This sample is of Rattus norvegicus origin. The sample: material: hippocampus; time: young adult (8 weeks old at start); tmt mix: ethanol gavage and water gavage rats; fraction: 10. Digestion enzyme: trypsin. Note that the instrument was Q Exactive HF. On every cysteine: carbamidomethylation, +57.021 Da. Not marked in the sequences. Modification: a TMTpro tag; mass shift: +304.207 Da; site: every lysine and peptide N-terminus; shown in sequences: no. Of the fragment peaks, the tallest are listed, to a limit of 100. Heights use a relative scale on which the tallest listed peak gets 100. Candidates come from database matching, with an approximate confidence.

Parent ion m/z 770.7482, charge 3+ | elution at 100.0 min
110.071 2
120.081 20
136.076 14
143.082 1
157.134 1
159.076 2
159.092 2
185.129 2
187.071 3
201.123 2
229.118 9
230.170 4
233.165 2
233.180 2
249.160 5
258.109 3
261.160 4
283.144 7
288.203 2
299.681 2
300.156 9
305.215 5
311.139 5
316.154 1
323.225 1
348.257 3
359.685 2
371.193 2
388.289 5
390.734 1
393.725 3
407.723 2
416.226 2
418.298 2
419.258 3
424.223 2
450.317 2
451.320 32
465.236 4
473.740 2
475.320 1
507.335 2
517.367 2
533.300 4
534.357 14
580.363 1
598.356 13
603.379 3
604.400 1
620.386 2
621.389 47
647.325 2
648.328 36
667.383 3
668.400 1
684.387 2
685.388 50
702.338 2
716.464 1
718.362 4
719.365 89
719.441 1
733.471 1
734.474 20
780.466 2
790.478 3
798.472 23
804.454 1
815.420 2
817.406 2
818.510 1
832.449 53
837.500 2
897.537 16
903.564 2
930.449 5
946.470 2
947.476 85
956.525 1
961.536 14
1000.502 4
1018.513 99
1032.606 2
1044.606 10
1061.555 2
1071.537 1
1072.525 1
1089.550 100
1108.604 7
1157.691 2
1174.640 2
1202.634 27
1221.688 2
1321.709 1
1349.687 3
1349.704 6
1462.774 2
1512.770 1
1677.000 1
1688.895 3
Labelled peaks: y1 451.320, y2 598.356, y2^2+ 299.681, y3 685.388, y4 798.472, y5 961.536, y6 1108.604, y7 1221.688, b1 419.258, b2 533.300, b3 648.328, b4 719.365, b5 832.449, b6 947.476, b7 1018.513, b8 1089.550, b9 1202.634, b10 1349.704, b11 1512.770, y2-CH4SO 534.357, y3-CH4SO 621.389, y3-H2O 667.383, y4-CH4SO 734.474, y4-H2O 780.466, y4-H2O^2+ 390.734, y5-CH4SO 897.537, y6-CH4SO 1044.606, y7-CH4SO 1157.691, b4-NH3 702.338, b5-NH3 815.420, b6-NH3 930.449, b7-H2O 1000.502, b8-H2O 1071.537, b8-NH3 1072.525, a5 804.454, a8 1061.555, a9 1174.640, a10 1321.709, int. AA 143.082, int. AL-CO 157.134, int. DA-CO 159.076, int. AL 185.129, int. DA 187.071, int. LS 201.123, int. LD 229.118, int. LF-CO 233.165, int. DAA 258.109, int. LF 261.160, int. FY-CO 283.144, int. DAL 300.156, int. FY 311.139, int. ALDA 371.193, int. LFY 424.223, imm(F) 120.081, imm(Y) 136.076, cleaved tag 305.215
Ranking:
1) NNDALDAALFYLSM[Oxidation]K: 99%
Molecular formula: C91[13C]14H166N20[15N]4O31S
Monoisotopic mass: 2309.2223 Da
Matched intensity: 90%
Cleavages seen: 14 of 14
Source protein: Dmx-like 2 (Dmxl2, F1M3W5)
Location: 1661-1675
Species: Rattus norvegicus
Observed mass: 2309.223 Da
Residues the ladder does not order: none